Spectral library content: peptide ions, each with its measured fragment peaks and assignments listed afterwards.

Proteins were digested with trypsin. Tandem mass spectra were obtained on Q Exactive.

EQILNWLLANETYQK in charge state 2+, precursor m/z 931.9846
    129.066 22
    136.076 31 Imm-Y
    143.118 18
    147.113 16 y1
    175.120 16
    213.087 42
    218.150 22
    219.113 41
    240.098 53 b2-18
    257.161 54 y2-18
    258.109 100 b2
    267.116 59
    295.112 29
    325.187 34
    326.171 64
    353.182 54 b3-18
    371.193 42 b3
    411.260 20
    414.213 22 int LNW
    438.231 21 y3
    439.257 20
    510.293 32
    539.284 29 y4
    755.410 19
    766.390 20 b6-18
    782.366 27 y6
    853.403 59 y7
    954.414 34
    966.490 63 y8
    1056.563 25
    1067.496 18
    1079.574 54 y9
    1127.594 16
    1138.535 30
    1139.544 44
    1265.659 34 y10
    1325.694 46
    1379.697 38 y11
    1492.776 22 y12
    1577.791 32
P(correct): 99%

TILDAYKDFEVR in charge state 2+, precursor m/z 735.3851
    104.053 12
    110.072 13
    120.081 19 Imm-F
    129.102 22
    136.076 13 Imm-Y
    143.118 7
    147.113 5
    157.133 10
    173.128 9
    175.119 24 y1
    183.149 4
    185.128 12
    187.144 100 a2
    199.180 4
    201.123 15 int LD-28
    215.139 45 b2
    229.118 13 int LD
    242.149 5
    270.108 9
    274.187 25 y2
    289.161 9
    298.213 4
    300.156 8 int LDA
    443.250 5 b4
    502.225 5
    514.267 6 y8^2
    550.299 19 y4
    558.263 8
    571.776 6 y9^2
    572.279 7 y9^2+i
    628.317 16 y10^2
    659.312 6
    665.324 18 y5
    793.421 16 y6
    806.377 7
    956.483 18 y7
    1027.524 14 y8
    1142.547 21 y9
    1144.540 5
    1255.630 19 y10
P(correct): 99%

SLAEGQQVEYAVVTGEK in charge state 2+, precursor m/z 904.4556
    129.102 16 y1-18
    147.113 18 y1
    173.092 11 int AE-28
    173.128 81 a2
    186.087 17 int GQ
    199.181 10
    201.087 47 int AE
    201.123 98 b2
    240.097 13 int AEG-18
    258.108 16 int AEG
    272.160 53 b3
    297.119 26 int EGQ-18
    314.142 17
    315.130 11 int EGQ
    333.177 36 y3
    401.202 16 b4
    425.177 12
    434.224 96 y4
    440.214 13 b5-18
    463.219 13 int VEYA
    524.245 10
    533.293 76 y5
    562.287 16
    568.274 17 b6-18
    586.284 10 b6
    632.361 35 y6
    696.333 10 b7-18
    703.395 39 y7
    714.339 11 b7
    866.461 48 y8
    995.503 100 y9
    1094.571 65 y10
    1205.611 25 y11-17
    1222.629 48 y11
    1320.642 14
    1333.673 10 y12-17
    1350.688 11 y12
    1390.680 10 y13-17
    1407.703 44 y13
    1536.770 15
P(correct): 99%

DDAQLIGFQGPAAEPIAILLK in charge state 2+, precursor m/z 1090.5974
    200.103 30 int AQ
    231.061 36 b2
    260.197 15 y2
    282.181 16 int PIA
    302.098 47 b3
    315.128 17 int DAQ
    319.124 21
    369.177 15 int PAAE
    373.281 24 y3
    395.268 21 int PIAI
    408.185 17
    412.144 16 b4-18
    426.196 18
    428.213 17 int DAQL
    430.157 95 b4
    486.364 18 y4
    498.216 25
    508.351 21 int PIAIL
    515.245 24 a5
    525.232 20 b5-18
    526.216 25 b5-17
    543.240 100 b5
    557.404 21 y5
    656.322 26 b6
    767.537 74 y7
    820.455 15
    896.584 23 y8
    927.924 29
    1135.717 39 y11
    1192.730 82 y12
    1263.613 17
    1303.760 33 y13-17
    1320.795 20 y13
    1468.865 20
    1524.876 76 y15
    1525.880 80 y15+i
    1548.757 19
    1549.760 23
    1637.974 21 y16
    1638.959 25
P(correct): 99%